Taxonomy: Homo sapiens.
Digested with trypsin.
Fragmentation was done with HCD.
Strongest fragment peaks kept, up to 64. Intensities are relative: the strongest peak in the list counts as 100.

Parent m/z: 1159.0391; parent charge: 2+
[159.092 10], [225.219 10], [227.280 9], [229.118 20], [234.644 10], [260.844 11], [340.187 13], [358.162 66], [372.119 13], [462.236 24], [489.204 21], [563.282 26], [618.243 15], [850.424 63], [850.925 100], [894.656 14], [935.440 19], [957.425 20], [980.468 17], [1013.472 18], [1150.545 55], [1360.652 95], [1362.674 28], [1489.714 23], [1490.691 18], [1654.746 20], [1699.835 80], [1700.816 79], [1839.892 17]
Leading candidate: VEEMEPLEPGRDEAATTWEK 90%
Modifications: none
Calculated mass: 2316.0580 Da
Share of listed intensity explained: 73%
Protein match: Structure-specific endonuclease subunit SLX4 (SLX4, Q8IY92)
Position in protein: 903-922
Taxon: Homo sapiens
Stretches of unproven order: V1-E2, P6-L7, P9-D12, E13-T16, W18-K20
Annotated peaks: 159.092 immonium W, 229.118 b2, 340.187 int EPL, 358.162 b3, 462.236 y3, 489.204 b4, 563.282 y4, 618.243 b5, 850.424 y15^2, 850.925 y15^2 M+1, 935.440 y8, 957.425 b8, 980.468 y17^2, 1150.545 precursor-NH3^2, 1360.652 y12, 1489.714 y13, 1699.835 y15